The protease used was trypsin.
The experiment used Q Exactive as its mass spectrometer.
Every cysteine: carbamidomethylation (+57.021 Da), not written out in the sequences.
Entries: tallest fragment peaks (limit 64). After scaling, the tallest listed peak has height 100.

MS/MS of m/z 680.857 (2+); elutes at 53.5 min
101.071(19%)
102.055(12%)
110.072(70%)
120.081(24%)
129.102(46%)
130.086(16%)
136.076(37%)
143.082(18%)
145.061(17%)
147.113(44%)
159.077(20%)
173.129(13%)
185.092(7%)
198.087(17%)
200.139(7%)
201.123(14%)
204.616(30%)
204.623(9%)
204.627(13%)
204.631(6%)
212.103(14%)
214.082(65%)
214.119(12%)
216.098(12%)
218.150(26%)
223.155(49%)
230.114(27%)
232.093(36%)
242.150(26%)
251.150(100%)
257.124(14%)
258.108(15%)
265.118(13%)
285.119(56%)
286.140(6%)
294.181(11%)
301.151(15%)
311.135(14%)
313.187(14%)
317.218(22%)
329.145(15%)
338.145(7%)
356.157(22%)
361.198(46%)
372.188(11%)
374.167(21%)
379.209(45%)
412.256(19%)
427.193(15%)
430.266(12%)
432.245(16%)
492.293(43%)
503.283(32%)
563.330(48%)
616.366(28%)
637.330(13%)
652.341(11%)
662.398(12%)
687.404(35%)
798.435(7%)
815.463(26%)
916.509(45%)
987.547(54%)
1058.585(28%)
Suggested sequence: SGSAAATQAIADVAK (99%)
Modified residues: none; Chemical formula: C56H97N17O22; Monoisotopic mass: 1359.6994 Da; Bonds covered: 13 of 14; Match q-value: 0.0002; Observed mass: 1359.699 Da; Order not shown by the fragments: S1-G2
Ion assignments:
101.071(19%) <immonium Q>
102.055(12%) <none>
110.072(70%) <none>
120.081(24%) <none>
129.102(46%) <y1-H2O>
130.086(16%) <y1-NH3>
136.076(37%) <none>
143.082(18%) <none>
145.061(17%) <b2>
147.113(44%) <y1>
159.077(20%) <none>
173.129(13%) <none>
185.092(7%) <none>
198.087(17%) <int(GSA-H2O)>
200.139(7%) <y2-H2O>
201.123(14%) <y2-NH3>
204.616(30%) <none>
204.623(9%) <none>
204.627(13%) <none>
204.631(6%) <none>
212.103(14%) <int(SAA-H2O)>
214.082(65%) <b3-H2O>
214.119(12%) <int(AAA)>
216.098(12%) <int(GSA)>
218.150(26%) <y2>
223.155(49%) <none>
230.114(27%) <int(SAA)>
232.093(36%) <b3>
242.150(26%) <none>
251.150(100%) <none>
257.124(14%) <none>
258.108(15%) <none>
265.118(13%) <none>
285.119(56%) <b4-H2O>
286.140(6%) <int(ADV)>
294.181(11%) <none>
301.151(15%) <int(ATQ)>
311.135(14%) <none>
313.187(14%) <int(QAI)>
317.218(22%) <y3>
329.145(15%) <none>
338.145(7%) <none>
356.157(22%) <b5-H2O>
361.198(46%) <none>
372.188(11%) <int(AATQ)>
374.167(21%) <b5>
379.209(45%) <none>
412.256(19%) <none>
427.193(15%) <b6-H2O>
430.266(12%) <none>
432.245(16%) <y4>
492.293(43%) <none>
503.283(32%) <y5>
563.330(48%) <none>
616.366(28%) <y6>
637.330(13%) <none>
652.341(11%) <none>
662.398(12%) <none>
687.404(35%) <y7>
798.435(7%) <y8-NH3>
815.463(26%) <y8>
916.509(45%) <y9>
987.547(54%) <y10>
1058.585(28%) <y11>